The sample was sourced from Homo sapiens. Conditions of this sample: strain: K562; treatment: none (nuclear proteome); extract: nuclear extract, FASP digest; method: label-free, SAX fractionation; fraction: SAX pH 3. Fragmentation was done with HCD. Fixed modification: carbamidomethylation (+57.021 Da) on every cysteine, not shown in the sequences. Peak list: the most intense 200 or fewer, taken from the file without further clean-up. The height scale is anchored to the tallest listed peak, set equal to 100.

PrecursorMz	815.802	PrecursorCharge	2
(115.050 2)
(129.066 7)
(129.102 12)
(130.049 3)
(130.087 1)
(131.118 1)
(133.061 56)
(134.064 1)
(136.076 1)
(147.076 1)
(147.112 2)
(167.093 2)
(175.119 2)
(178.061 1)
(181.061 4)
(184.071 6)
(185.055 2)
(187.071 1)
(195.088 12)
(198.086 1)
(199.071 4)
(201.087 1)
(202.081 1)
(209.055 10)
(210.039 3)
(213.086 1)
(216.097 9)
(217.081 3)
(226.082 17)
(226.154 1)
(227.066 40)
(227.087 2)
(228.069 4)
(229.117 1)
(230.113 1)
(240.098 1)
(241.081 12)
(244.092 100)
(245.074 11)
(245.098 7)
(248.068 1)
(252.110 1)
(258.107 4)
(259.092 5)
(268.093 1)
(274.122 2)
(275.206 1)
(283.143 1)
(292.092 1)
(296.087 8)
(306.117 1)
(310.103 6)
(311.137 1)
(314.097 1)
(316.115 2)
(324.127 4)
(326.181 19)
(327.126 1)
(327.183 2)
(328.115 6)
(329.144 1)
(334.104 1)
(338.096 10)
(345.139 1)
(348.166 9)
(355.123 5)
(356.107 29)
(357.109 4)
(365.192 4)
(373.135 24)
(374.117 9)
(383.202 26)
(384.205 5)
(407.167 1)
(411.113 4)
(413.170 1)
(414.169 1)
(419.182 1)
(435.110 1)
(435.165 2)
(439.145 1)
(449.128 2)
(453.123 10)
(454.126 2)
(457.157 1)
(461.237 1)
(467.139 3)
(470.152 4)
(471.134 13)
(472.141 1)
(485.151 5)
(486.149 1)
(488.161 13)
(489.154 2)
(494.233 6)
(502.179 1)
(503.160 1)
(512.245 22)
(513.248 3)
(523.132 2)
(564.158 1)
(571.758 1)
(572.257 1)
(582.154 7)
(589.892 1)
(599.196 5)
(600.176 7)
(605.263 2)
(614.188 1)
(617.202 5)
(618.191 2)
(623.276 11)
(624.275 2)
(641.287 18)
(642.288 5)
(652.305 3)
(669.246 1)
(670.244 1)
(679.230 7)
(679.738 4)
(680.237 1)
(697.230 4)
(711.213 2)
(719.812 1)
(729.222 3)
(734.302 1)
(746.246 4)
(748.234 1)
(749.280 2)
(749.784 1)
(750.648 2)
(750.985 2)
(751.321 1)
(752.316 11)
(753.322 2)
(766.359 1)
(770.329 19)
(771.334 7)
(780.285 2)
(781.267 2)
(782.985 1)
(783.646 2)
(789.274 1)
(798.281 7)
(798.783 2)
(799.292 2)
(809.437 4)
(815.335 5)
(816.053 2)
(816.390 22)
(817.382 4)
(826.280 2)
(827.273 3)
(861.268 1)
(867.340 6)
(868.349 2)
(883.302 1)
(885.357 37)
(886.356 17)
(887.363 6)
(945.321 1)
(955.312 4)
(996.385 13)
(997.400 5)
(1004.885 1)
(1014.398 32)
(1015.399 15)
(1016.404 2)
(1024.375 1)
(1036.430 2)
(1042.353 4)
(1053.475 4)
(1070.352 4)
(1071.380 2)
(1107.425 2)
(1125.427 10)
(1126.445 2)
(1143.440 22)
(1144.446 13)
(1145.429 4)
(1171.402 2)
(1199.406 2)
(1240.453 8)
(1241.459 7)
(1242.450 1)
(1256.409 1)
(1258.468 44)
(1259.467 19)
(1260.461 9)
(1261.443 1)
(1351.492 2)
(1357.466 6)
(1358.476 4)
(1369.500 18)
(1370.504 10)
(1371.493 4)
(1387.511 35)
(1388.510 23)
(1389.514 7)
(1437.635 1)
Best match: DQEDEEDEEEGHGL (99%)
Matched intensity: 70% | Observed mass: 1629.589 Da | Stretches of unproven order: D1-Q2, H12-L14
Explained peaks: 326.181 -> y(3), 383.202 -> y(4), 512.245 -> y(5), 641.287 -> y(6), 770.329 -> y(7), 885.357 -> y(8), 1014.398 -> y(9), 1143.440 -> y(10), 1258.468 -> y(11), 1387.511 -> y(12), 244.092 -> b(2), 373.135 -> b(3), 488.161 -> b(4), 617.202 -> b(5), 746.246 -> b(6), 861.268 -> b(7), 365.192 -> y(4)-H2O, 494.233 -> y(5)-H2O, 623.276 -> y(6)-H2O, 752.316 -> y(7)-H2O, 867.340 -> y(8)-H2O, 996.385 -> y(9)-H2O, 1125.427 -> y(10)-H2O, 1240.453 -> y(11)-H2O, 1369.500 -> y(12)-H2O, 749.280 -> y(13)-H2O++, 226.082 -> b(2)-H2O, 227.066 -> b(2)-NH3, 355.123 -> b(3)-H2O, 356.107 -> b(3)-NH3, 470.152 -> b(4)-H2O, 471.134 -> b(4)-NH3, 599.196 -> b(5)-H2O, 600.176 -> b(5)-NH3, 729.222 -> b(6)-NH3, 216.097 -> a(2), 345.139 -> a(3), 167.093 -> GH-CO internal, 187.071 -> EG internal, 195.088 -> GH internal, 217.081 -> ED-CO internal, 230.113 -> QE-CO internal, 240.098 -> QE-H2O internal, 241.081 -> EE-H2O internal, 245.074 -> ED internal, 252.110 -> GHG internal, 258.107 -> QE internal, 259.092 -> EE internal, 306.117 -> EGH-H2O internal, 316.115 -> EEG internal, 324.127 -> EGH internal, 374.117 -> EDE internal, 502.179 -> QEDE internal, 503.160 -> EDEE internal, 227.087 -> b(2)-H2O isotope, 228.069 -> b(2)-NH3 isotope, 245.098 -> b(2) isotope, 327.183 -> y(3) isotope, 357.109 -> b(3)-NH3 isotope, 384.205 -> y(4) isotope, 472.141 -> b(4)-NH3 isotope, 513.248 -> y(5) isotope, 624.275 -> y(6)-H2O isotope, 642.288 -> y(6) isotope, 749.784 -> y(13)-H2O++ isotope, 753.322 -> y(7)-H2O isotope, 771.334 -> y(7) isotope, 868.349 -> y(8)-H2O isotope, 886.356 -> y(8) isotope, 887.363 -> y(8) 2nd isotope, 1015.399 -> y(9) isotope, 1016.404 -> y(9) 2nd isotope, 1144.446 -> y(10) isotope, 1241.459 -> y(11)-H2O isotope, 1259.467 -> y(11) isotope, 1260.461 -> y(11) 2nd isotope, 1370.504 -> y(12)-H2O isotope, 1388.510 -> y(12) isotope, 1389.514 -> y(12) 2nd isotope